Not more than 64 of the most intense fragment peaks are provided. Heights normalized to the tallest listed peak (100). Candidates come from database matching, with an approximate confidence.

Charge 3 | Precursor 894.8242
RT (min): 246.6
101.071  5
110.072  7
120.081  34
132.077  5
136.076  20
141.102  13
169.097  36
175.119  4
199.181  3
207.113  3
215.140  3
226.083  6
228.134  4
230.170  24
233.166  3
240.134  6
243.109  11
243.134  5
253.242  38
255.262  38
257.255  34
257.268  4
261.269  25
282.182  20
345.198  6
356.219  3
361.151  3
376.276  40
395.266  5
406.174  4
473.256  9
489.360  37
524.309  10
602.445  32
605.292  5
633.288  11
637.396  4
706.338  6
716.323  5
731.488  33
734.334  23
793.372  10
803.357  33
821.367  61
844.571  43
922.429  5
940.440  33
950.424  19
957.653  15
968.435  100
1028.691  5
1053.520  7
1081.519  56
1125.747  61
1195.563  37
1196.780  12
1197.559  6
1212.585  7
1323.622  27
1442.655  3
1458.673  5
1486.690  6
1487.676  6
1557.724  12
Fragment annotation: 376.276 (y1 +K[+229.1629]), 489.360 (y2 +L), 602.445 (y3 +L), 731.488 (y4 +E), 844.571 (y5 +L), 957.653 (y6 +I), 1028.691 (y7 +A), 1125.747 (y8 +P), 1196.780 (y9 +A), 345.198 (b1 +[+229.1629]-D), 473.256 (b2 +Q), 633.288 (b3 +C[+57.0215]), 734.334 (b4 +T), 821.367 (b5 +S), 968.435 (b6 +F), 1081.519 (b7 +I), 1195.563 (b8 +N), 1323.622 (b9 +Q), 1486.690 (b10 +Y), 1557.724 (b11 +A), 716.323 (b4-H2O), 803.357 (b5-H2O), 950.424 (b6-H2O), 605.292 (a3), 706.338 (a4), 793.372 (a5), 940.440 (a6), 1053.520 (a7), 141.102 (internal AP-CO), 169.097 (internal AP), 215.140 (internal LE-CO), 228.134 (internal IN), 240.134 (internal APA), 243.109 (internal NQ), 243.134 (internal LE), 282.182 (internal PAI), 356.219 (internal ILE), 395.266 (internal PAIL), 406.174 (internal NQY), 524.309 (internal PAILE), 637.396 (internal PAILEL), 101.071 (Imm-Q), 120.081 (Imm-F), 136.076 (Imm-Y), 230.170 (tag ion)
Top hit: [+229.1629]-DQC[+57.0215]TSFINQYAPAILELLK[+229.1629]
ID confidence: confident
Modifications: a TMT 6/10/11-plex tag on the N-terminus, carbamidomethylation on C3 and a TMT 6/10/11-plex tag on K19 | Formula: C116[13C]8H198N26[15N]2O35S | Monoisotopic mass: 2681.4504 Da | Precursor error: +0.1 ppm | Intensity explained: 82% | Backbone bonds with an ion: 18 of 18 | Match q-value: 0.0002 | Protein's organism: Mytilus galloprovincialis | Measured neutral mass: 2681.451 Da | Order not fixed by the main ion series: none

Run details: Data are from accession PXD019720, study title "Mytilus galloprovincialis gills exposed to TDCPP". The sample was prepared from Mytilus galloprovincialis. The sample: run type: fraction series; material: gills; mixed conditions: control, solvent control (acetone) and TDCPP 10 µg/L at 7 and 28 days; extract: high pH reversed-phase peptide fraction; fraction: fraction 7. Digestion of the proteins employed trypsin. The mass spectrometer used for acquisition was LTQ Orbitrap Elite.